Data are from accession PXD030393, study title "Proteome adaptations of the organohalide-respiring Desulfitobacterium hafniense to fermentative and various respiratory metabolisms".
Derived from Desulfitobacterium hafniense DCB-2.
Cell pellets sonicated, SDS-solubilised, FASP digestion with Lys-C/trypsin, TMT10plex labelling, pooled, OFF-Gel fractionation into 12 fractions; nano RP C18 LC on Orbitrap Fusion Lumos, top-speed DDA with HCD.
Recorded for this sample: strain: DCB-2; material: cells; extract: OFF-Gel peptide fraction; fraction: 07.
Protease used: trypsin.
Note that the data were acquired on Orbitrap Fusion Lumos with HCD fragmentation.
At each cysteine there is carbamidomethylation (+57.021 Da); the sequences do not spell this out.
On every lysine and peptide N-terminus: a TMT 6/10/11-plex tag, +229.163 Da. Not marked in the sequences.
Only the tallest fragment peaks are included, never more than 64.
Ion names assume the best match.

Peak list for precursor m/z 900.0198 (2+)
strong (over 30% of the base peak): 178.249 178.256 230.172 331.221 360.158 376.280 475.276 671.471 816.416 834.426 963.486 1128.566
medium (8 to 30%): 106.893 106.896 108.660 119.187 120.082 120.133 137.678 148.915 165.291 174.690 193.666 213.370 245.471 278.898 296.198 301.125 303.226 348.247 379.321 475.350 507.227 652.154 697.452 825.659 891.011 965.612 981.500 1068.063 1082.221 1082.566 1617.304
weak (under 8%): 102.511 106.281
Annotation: -
Plausible peptides: unknown